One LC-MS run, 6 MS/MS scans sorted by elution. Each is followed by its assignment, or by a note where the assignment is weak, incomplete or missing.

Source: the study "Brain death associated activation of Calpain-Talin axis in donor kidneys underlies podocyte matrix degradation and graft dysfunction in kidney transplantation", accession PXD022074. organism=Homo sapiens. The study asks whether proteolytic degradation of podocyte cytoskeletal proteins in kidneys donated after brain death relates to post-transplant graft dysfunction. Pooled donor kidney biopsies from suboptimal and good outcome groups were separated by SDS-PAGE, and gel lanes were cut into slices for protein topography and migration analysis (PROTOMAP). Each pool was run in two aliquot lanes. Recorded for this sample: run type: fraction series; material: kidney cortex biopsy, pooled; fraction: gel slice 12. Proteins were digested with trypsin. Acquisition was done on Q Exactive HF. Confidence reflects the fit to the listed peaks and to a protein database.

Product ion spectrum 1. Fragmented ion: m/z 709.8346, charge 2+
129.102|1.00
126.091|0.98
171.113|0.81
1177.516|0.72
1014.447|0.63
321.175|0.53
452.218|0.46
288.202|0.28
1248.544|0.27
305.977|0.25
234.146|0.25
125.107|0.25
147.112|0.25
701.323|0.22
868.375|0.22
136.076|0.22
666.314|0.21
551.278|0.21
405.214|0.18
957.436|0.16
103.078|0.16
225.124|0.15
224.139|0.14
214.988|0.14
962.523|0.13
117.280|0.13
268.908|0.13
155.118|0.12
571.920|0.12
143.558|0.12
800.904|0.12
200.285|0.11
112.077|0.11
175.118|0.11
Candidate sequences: {"(ac)-KAYGGAYDVMSSK": 0.90}
Molecular formula: C62H95N15O21S; Monoisotopic mass: 1417.6548 Da; Bonds covered: 10 of 12; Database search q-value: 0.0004; Precursor neutral mass: 1417.655 Da
What each peak is: 147.112 [y1+], 234.146 [y2+], 321.175 [y3+], 452.218 [y4+], 551.278 [y5+], 666.314 [y6+], 957.436 [y9+], 1014.447 [y10+], 1177.516 [y11+], 1248.544 [y12+], 171.113 [b1+], 405.214 [b3+], 868.375 [b8+], 129.102 [y1-H2O+], 224.139 [b2-H2O+], 225.124 [b2-NH3+], 701.323 [precursor-NH3++], 136.076 [Y immonium]

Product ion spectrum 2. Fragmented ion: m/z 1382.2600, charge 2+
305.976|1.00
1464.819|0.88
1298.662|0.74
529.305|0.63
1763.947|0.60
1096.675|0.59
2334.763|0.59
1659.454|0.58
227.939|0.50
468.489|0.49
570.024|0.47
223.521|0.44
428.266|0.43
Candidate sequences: {"AAQKADVLTTGAGNPVGDKLNVITVGPR as its M+1 isotope": 0.60}
Precursor neutral mass: 2762.505 Da (M+1 peak)
What each peak is: 529.305 [y5+], 1096.675 [y10+], 1763.947 [y18+], 1298.662 [b14+]

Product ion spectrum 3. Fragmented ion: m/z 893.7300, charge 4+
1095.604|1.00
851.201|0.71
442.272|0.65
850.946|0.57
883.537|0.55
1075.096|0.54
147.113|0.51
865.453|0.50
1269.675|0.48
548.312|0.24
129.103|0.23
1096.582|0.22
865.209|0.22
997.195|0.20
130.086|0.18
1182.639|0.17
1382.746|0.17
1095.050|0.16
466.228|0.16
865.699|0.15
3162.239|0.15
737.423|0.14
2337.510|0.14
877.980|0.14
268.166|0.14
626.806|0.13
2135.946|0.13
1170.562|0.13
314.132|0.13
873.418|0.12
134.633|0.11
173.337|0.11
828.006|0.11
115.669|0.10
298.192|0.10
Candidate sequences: {"IGPSEVENALM(ox)KHPAVVETAVISSPDPVRGEVVK as its M+1 isotope": 0.60}
Precursor neutral mass: 3570.891 Da (M+1 peak)
What each peak is: 147.113 [y1+], 883.537 [y8+], 442.272 [y8++], 1095.604 [y10+], 548.312 [y10++], 1182.639 [y11+], 1269.675 [y12+], 1382.746 [y13+], 1075.096 [y21++], 850.946 [y32++++], 865.209 [y33++++], 268.166 [b3+], 1095.050 [b21++], 129.103 [y1-H2O+], 130.086 [y1-NH3+], 466.228 [b5-H2O+], 314.132 [int(PSE)], 851.201 [y32++++ isotope], 865.453 [y33++++ isotope], 865.699 [y33++++ 2nd isotope]

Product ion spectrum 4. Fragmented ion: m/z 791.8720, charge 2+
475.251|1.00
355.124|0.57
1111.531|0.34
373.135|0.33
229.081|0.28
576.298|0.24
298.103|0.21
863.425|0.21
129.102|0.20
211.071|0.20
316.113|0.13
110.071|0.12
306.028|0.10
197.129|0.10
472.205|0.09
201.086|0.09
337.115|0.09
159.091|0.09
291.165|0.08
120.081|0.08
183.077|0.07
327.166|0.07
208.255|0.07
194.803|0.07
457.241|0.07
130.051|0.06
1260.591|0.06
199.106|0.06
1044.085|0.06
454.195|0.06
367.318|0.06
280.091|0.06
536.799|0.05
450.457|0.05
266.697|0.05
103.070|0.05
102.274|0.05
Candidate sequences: {"(ac)-DASGVTFTWTPSSGK": 0.85}
Molecular formula: C70H103N17O25; Monoisotopic mass: 1581.7311 Da; Bonds covered: 8 of 14; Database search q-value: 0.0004; Precursor neutral mass: 1581.729 Da
What each peak is: 291.165 [y3+], 475.251 [y5+], 576.298 [y6+], 863.425 [y8+], 1111.531 [y10+], 229.081 [b2+], 316.113 [b3+], 373.135 [b4+], 472.205 [b5+], 129.102 [y1-H2O+], 457.241 [y5-H2O+], 211.071 [b2-H2O+], 298.103 [b3-H2O+], 355.124 [b4-H2O+], 454.195 [b5-H2O+], 130.051 [a1+], 201.086 [a2+], 199.106 [int(TP)], 120.081 [F immonium], 159.091 [W immonium]

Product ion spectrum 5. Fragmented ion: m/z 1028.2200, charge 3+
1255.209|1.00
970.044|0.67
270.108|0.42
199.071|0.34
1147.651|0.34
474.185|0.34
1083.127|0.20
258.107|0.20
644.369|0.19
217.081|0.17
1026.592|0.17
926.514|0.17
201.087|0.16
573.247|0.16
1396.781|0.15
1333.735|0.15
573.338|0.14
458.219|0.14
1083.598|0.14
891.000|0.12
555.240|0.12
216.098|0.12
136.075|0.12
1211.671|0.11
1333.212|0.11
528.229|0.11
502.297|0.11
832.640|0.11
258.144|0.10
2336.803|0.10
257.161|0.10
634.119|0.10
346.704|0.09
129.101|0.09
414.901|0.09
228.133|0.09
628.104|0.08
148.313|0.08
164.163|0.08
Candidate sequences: {"DTAEGVSQELISAGLVDGRDLVIVAANLQK as its M+1 isotope": 0.90}
Molecular formula: C132H225N37O47; Monoisotopic mass: 3080.6354 Da; Bonds covered: 13 of 29; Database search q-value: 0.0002; Precursor neutral mass: 3081.638 Da (M+1 peak)
What each peak is: 502.297 [y4+], 573.338 [y5+], 644.369 [y6+], 891.000 [y17++], 926.514 [y18++], 970.044 [y19++], 1026.592 [y20++], 1083.127 [y21++], 1147.651 [y22++], 1211.671 [y23++], 1255.209 [y24++], 217.081 [b2+], 474.185 [b5+], 573.247 [b6+], 129.101 [y1-H2O+], 257.161 [y2-H2O+], 258.144 [y2-NH3+], 199.071 [b2-H2O+], 270.108 [b3-H2O+], 555.240 [b6-H2O+], 201.087 [int(AE)], 216.098 [int(SQ)], 228.133 [int(NL)], 258.107 [int(QE)], 458.219 [int(SQEL)]

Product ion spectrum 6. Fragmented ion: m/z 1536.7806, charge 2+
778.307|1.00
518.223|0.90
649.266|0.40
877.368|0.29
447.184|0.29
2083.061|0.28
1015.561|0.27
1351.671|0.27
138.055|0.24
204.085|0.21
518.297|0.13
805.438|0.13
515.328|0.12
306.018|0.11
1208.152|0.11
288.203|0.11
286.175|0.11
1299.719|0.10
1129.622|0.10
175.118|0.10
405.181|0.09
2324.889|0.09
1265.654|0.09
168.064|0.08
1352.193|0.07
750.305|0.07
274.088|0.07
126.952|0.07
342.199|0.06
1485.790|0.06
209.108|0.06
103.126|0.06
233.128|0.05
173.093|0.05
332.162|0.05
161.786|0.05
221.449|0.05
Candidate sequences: {"(ac)-AFADAMEVIPSTLAENAGLNPISTVTELR": 0.40}
Precursor neutral mass: 3071.547 Da
What each peak is: 175.118 [y1+], 288.203 [y2+], 518.297 [y4+], 805.438 [y7+], 1015.561 [y9+], 1129.622 [y10+], 1299.719 [y12+], 332.162 [b3+], 447.184 [b4+], 518.223 [b5+], 649.266 [b6+], 778.307 [b7+], 877.368 [b8+], 233.128 [a2+], 750.305 [a7+], 286.175 [int(TLA)], 342.199 [int(EVI)]